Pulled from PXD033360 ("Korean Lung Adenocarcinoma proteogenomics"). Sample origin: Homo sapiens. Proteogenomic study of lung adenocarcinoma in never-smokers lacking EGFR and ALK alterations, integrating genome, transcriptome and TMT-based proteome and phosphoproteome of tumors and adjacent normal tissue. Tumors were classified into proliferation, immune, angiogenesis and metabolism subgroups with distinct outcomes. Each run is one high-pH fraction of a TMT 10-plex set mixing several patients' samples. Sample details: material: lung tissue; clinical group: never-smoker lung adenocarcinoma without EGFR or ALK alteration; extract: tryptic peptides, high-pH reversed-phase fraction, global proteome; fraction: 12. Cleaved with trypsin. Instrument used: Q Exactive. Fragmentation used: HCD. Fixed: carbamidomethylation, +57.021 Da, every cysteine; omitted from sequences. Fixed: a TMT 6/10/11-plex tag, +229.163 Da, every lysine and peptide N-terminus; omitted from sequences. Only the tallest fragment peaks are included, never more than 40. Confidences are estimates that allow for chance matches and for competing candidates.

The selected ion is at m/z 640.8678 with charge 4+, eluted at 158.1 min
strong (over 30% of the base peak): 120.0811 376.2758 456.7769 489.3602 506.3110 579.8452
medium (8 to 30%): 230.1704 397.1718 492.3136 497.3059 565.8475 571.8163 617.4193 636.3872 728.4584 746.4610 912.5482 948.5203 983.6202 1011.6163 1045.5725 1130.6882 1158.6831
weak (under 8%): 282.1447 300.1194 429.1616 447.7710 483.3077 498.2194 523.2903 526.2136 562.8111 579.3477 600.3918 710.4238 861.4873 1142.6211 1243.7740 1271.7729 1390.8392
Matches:
1. RTVAAPSVFIFPPSDEQLK: 99%
Modifications: only the fixed ones
Chemical formula: C113[13C]8H192N26[15N]2O32
Monoisotopic mass: 2559.4467 Da
Matched intensity: 91%
Bond coverage: 13 of 18
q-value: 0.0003
Protein match: Immunoglobulin kappa constant (IGKC, P01834)
Residues: 1-19
Organism: Homo sapiens
Precursor neutral mass: 2559.442 Da
Peak identities: 376.2758 is y1+, 489.3602 is y2+, 617.4193 is y3+, 746.4610 is y4+, 861.4873 is y5+, 948.5203 is y6+, 1045.5725 is y7+, 523.2903 is y7++, 1142.6211 is y8+, 571.8163 is y8++, 728.4584 is b5+, 912.5482 is b7+, 456.7769 is b7++, 1011.6163 is b8+, 506.3110 is b8++, 1158.6831 is b9+, 579.8452 is b9++, 1271.7729 is b10+, 636.3872 is b10++, 600.3918 is y3-NH3+, 562.8111 is y8-H2O++, 447.7710 is b7-H2O++, 497.3059 is b8-H2O++, 983.6202 is a8+, 1130.6882 is a9+, 1243.7740 is a10+, 282.1447 is PPS internal, 300.1194 is PSD internal, 397.1718 is PPSD internal, 429.1616 is PSDE internal, 526.2136 is PPSDE internal, 120.0811 is immonium F, 230.1704 is tag ion